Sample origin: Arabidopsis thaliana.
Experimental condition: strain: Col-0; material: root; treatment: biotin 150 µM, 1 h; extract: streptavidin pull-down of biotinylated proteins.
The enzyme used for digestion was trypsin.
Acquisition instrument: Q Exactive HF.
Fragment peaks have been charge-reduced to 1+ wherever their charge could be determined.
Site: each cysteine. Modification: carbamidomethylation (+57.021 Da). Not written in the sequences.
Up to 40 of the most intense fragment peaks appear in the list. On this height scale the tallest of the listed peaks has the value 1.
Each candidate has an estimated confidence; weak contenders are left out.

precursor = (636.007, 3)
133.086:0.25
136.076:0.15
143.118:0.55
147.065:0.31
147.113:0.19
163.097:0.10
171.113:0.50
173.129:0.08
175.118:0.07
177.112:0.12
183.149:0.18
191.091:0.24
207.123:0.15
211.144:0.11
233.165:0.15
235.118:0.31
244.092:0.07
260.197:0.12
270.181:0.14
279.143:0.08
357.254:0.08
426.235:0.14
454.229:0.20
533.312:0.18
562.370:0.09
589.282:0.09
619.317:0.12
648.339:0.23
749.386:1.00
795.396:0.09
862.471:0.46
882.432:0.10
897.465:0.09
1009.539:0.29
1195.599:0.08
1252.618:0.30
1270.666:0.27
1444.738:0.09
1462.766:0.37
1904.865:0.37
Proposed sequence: AVVSSPLGGEFLTDCLLK
Estimated confidence: very strong
Also possible: n/a
Mods: only the fixed ones; Monoisotopic mass: 1904.9918 Da; Intensity explained: 61%; Bond coverage: 12 of 17; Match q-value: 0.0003; Residues the ladder does not order: A1-V2, P6-L7, G9-E10, C15-L16
Peak identities:
  147.11 y1
  260.20 y2
  533.31 y4
  648.34 y5
  749.39 y6
  862.47 y7
  1009.54 y8
  1195.60 y10
  1252.62 y11
  1462.77 y13
  171.11 b2
  270.18 b3
  897.47 b10
  426.24 b5-H2O
  143.12 a2
  183.15 int(PL-CO)
  211.14 int(PL)
  244.09 int(GGE)
  454.23 int(PLGGE)